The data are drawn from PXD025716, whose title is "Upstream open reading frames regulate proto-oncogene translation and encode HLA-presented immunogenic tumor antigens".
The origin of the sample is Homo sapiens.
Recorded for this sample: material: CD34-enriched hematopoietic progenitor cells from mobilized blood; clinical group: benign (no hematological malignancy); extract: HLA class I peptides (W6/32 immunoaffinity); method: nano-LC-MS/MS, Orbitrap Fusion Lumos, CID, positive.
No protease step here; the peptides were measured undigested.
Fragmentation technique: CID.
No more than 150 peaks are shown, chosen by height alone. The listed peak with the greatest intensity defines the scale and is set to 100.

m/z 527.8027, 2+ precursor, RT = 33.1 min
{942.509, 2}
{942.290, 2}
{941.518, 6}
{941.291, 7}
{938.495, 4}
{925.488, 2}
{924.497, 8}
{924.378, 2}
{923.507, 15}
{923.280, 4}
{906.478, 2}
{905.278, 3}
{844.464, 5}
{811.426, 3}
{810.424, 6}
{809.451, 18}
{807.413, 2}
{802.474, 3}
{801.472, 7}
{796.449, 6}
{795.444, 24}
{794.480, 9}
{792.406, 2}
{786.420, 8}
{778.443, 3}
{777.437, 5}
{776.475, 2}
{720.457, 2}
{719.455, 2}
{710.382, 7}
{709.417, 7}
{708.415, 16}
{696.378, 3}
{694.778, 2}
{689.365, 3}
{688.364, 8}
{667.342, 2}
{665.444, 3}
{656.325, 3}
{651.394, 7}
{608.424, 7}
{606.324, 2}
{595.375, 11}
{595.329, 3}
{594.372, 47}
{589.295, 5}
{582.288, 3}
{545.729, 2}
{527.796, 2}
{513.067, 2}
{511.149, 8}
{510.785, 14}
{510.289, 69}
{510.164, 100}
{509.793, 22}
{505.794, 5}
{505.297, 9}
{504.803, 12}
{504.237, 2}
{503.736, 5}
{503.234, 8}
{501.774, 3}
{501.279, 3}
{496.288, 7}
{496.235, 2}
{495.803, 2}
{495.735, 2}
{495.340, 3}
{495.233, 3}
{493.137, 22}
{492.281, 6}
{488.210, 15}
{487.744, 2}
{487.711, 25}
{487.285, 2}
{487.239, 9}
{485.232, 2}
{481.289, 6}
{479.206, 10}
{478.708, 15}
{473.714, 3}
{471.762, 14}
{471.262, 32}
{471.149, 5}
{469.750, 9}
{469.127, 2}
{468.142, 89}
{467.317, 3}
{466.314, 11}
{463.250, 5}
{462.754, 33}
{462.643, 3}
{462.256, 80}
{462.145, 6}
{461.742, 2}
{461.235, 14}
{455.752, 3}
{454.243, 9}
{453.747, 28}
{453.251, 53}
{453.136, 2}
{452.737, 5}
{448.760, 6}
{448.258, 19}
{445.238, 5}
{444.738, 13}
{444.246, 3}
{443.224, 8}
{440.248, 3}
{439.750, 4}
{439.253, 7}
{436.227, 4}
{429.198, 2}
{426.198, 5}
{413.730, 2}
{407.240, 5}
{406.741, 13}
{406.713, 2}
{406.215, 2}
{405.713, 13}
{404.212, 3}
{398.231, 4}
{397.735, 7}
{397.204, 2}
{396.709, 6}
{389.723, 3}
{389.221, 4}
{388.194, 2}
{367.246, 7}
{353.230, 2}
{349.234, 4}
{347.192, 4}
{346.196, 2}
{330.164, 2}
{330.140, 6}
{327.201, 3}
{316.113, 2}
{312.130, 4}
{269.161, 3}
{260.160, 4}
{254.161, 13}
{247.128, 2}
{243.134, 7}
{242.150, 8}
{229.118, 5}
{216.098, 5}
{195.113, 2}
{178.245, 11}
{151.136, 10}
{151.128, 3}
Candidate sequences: {"LPRVQGGSQL": "very high"}
Precursor mass error: -2.1 ppm
Matched intensity: 38%
Backbone bonds with an ion: 9 of 9
Order not fixed by the main ion series: none
Explained peaks: 260.160: y2, 347.192: y3, 404.212: y4, 461.235: y5, 589.295: y6, 688.364: y7, 844.464: y8, 941.518: y9, 471.262: y9++, 367.246: b3, 466.314: b4, 594.372: b5, 651.394: b6, 708.415: b7, 795.444: b8, 398.231: b8++, 923.507: b9, 462.256: b9++, 242.150: y2-H2O, 243.134: y2-NH3, 330.164: y3-NH3, 443.224: y5-H2O, 413.730: y8-H2O++, 924.497: y9-NH3, 349.234: b3-H2O, 346.196: b7-NH3++, 777.437: b8-H2O, 389.221: b8-H2O++, 906.478: b9-NH3, 453.251: b9-H2O++, 453.747: b9-NH3++, 330.140: internal-QGGS, 353.230: internal-PRV, 481.289: internal-PRVQ, 595.329: internal-PRVQGG, 389.723: b8-H2O++ M+1, 462.754: b9++ M+1, 467.317: b4 M+1, 471.762: y9++ M+1, 595.375: b5 M+1, 689.365: y7 M+1, 709.417: b7 M+1, 778.443: b8-H2O M+1, 796.449: b8 M+1
Probable co-eluting peptide: RPKLIGEEL (2+, m/z 527.82): 254.161: b2, 495.340: b4, 608.424: b5, 665.444: b6, 801.472: y7